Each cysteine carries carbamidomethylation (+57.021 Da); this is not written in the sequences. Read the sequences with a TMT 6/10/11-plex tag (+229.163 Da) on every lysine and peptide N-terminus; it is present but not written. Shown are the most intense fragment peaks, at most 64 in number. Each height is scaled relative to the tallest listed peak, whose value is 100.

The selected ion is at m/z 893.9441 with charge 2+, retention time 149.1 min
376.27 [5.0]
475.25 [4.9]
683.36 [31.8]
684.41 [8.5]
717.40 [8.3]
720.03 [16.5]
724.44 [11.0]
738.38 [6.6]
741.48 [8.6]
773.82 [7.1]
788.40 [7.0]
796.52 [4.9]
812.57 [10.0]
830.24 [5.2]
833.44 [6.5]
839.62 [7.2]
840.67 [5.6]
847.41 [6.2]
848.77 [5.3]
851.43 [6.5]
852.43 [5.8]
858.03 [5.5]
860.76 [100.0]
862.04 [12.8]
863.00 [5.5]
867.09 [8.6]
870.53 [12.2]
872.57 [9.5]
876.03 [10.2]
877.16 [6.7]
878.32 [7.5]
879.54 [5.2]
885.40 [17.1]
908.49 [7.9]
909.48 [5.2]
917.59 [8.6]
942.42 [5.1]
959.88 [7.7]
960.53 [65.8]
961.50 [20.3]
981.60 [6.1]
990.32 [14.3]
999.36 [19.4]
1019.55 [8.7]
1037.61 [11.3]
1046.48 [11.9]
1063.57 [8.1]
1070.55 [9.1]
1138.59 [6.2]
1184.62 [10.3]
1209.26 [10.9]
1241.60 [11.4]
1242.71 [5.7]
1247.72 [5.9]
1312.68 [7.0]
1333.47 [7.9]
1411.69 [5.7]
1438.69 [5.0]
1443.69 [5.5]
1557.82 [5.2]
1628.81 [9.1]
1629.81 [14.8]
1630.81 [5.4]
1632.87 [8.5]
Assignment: NMQNAEEW(diox)FK (0.90)
Modified residues: dioxidation on W8
Molecular formula: C73[13C]8H121N17[15N]2O24S
Calculated monoisotopic mass: 1785.8762 Da
Share of listed intensity explained: 17%
Backbone bonds with an ion: 8 of 9
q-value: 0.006
Taxon: Mus musculus
Order not fixed by the main ion series: W8-F9
Peaks accounted for: 376.27 = y1, 475.25 = b2, 717.40 = b4, 724.44 = y3-NH3, 741.48 = y3, 788.40 = b5, 870.53 = y4, 917.59 = b6, 981.60 = y5-H2O, 1046.48 = b7, 1070.55 = y6, 1184.62 = y7, 1312.68 = y8, 1411.69 = b9, 1443.69 = y9

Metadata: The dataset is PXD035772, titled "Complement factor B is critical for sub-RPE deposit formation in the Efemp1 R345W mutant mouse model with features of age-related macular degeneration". The sample under study is from Mus musculus. Protease: trypsin. How were the spectra acquired? On Orbitrap Fusion Lumos, using CID. Expect fragment mass errors of up to 0.5 m/z.